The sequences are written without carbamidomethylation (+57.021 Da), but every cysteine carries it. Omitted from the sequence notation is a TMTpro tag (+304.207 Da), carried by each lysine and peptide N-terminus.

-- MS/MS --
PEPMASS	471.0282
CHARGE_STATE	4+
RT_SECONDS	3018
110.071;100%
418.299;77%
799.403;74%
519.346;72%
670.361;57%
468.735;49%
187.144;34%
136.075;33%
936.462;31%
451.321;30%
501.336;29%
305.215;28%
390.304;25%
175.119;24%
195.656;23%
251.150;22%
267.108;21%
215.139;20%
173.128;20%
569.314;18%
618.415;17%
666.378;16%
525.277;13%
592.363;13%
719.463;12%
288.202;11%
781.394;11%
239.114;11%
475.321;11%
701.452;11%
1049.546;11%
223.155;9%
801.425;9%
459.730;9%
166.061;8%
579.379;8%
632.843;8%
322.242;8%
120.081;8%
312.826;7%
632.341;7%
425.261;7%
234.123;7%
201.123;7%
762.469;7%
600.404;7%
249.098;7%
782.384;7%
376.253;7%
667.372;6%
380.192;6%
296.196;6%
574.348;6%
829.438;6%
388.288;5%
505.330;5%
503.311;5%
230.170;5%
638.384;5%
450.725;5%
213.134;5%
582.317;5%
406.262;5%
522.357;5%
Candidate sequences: {"ITVTLLHETGSHIR": "firm, 99%"}
Monoisotopic mass: 1880.0804 Da | Intensity explained: 78% | Bond coverage: 12 of 13 | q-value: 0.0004 | Organism: Homo sapiens | Neutral mass: 1880.084 Da
Peak annotations: 175.119 -> y1, 288.202 -> y2, 425.261 -> y3, 213.134 -> y3^2, 569.314 -> y5, 670.361 -> y6, 799.403 -> y7, 936.462 -> y8, 468.735 -> y8^2, 312.826 -> y8^3, 1049.546 -> y9, 525.277 -> y9^2, 632.341 -> y11^2, 418.299 -> b1, 519.346 -> b2, 618.415 -> b3, 719.463 -> b4, 781.394 -> y7-18, 782.384 -> y7-17, 459.730 -> y8-18^2, 501.336 -> b2-18, 600.404 -> b3-18, 701.452 -> b4-18, 390.304 -> a1, 173.128 -> internal-TV-28, 187.144 -> internal-TL-28, 201.123 -> internal-TV, 215.139 -> internal-TL, 223.155 -> internal-LH-28, 239.114 -> internal-HE-28, 249.098 -> internal-HE-18, 251.150 -> internal-LH, 267.108 -> internal-HE, 380.192 -> internal-LHE, 110.071 -> H immonium, 305.215 -> tag ion, 632.843 -> y11^2+i

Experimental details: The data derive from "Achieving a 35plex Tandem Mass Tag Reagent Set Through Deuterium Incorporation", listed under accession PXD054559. Sample organism: Homo sapiens. Recorded for this sample: material: cells. Protease: trypsin. Fragmentation | HCD.